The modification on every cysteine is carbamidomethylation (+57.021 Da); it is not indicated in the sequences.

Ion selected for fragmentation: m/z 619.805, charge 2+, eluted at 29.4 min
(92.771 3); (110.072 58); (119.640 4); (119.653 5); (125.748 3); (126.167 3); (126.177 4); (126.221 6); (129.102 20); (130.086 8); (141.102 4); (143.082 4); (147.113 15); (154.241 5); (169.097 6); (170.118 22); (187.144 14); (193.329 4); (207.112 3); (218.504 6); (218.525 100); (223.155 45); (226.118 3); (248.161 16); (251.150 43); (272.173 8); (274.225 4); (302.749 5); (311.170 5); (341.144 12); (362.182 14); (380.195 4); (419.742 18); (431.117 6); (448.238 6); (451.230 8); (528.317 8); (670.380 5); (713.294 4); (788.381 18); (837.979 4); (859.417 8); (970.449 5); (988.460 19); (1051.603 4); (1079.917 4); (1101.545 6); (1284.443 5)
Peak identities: 147.113: y1, 248.161: y2, 448.238: y4, 788.381: y7, 859.417: y8, 988.460: y9, 1101.545: y10, 251.150: b2, 380.195: b3, 451.230: b4, 129.102: y1-H2O, 130.086: y1-NH3, 970.449: y9-H2O, 362.182: b3-H2O, 223.155: a2, 141.102: internal AP-CO, 169.097: internal AP, 226.118: internal PQ, 341.144: internal PQD, 110.072: immonium H
Top candidate: HLEAPQDAETK (99%)
Elemental formula: C52H83N15O20
Matched intensity: 55%
Bonds covered: 7 of 10
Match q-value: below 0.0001
Protein match: Inositol oxygenase (Miox, Q9VTU9)
Taxon: Drosophila melanogaster
Neutral mass: 1237.595 Da

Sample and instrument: Derived from Drosophila melanogaster. Recorded for this sample: material: flight muscle. Proteins were digested with trypsin. Which instrument and fragmentation? Q Exactive HF and HCD.